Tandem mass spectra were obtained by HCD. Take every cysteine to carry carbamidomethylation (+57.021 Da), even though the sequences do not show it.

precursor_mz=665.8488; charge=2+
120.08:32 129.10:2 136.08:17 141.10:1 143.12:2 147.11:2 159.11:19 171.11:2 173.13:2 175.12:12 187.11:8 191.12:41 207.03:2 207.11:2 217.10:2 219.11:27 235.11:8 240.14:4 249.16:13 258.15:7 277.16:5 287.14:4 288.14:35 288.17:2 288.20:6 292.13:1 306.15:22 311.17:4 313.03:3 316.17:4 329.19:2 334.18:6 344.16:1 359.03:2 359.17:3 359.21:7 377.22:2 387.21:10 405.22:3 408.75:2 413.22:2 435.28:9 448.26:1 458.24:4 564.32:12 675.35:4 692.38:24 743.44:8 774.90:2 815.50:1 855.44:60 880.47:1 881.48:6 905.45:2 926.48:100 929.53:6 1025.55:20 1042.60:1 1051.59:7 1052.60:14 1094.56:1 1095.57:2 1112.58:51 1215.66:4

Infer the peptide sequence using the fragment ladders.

Neutral precursor mass: 1329.683 Da, from m/z 665.8488 at charge 2+.

y ions in order from the C-terminus, measured from water plus a proton (19.018):
y1 175.12: +156.10 = R
y2 288.20: +113.08 = L/I
y3 435.28: +147.08 = F
y4 564.32: +129.04 = E
y5 692.38: +128.06 = Q
y6 855.44: +163.06 = Y
y7 926.48: +71.04 = A
y8 1025.55: +99.07 = V
y9 1112.58: +87.03 = S
The last y ion falls 218.11 short of MH+, which corresponds to maybe A + F; order not shown

In the b series, reading runs from the N-terminus and begins at a proton (1.007):
b2 219.11: +218.10 = maybe A + F; order not shown
b3 306.15: +87.04 = S
b4 405.22: +99.07 = V

Result: [218.10]SVAYQEFLR, incomplete where a mass is shown. Read L as L or I.

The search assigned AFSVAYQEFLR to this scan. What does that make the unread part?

Gap 218.10 -> AF (218.106)
The whole peptide comes to 1329.672 Da, against 1329.683 measured.

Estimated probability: 0.99
Matched peaks: 175.12 (y1) | 288.20 (y2) | 435.28 (y3) | 564.32 (y4) | 692.38 (y5) | 855.44 (y6) | 926.48 (y7) | 1025.55 (y8) | 1112.58 (y9) | 219.11 (b2) | 306.15 (b3) | 405.22 (b4) | 675.35 (y5-NH3) | 288.14 (b3-H2O) | 387.21 (b4-H2O) | 458.24 (b5-H2O) | 191.12 (a2) | 377.22 (a4) | 143.12 (internal-VA-CO) | 159.11 (internal-SV-CO) | 171.11 (internal-VA) | 187.11 (internal-SV) | 207.11 (internal-FS-CO) | 217.10 (internal-FS-H2O) | 235.11 (internal-FS) | 240.14 (internal-SVA-H2O) | 258.15 (internal-SVA) | 292.13 (internal-YQ) | 316.17 (internal-FSV-H2O) | 334.18 (internal-FSV) | 120.08 (immonium F) | 136.08 (immonium Y)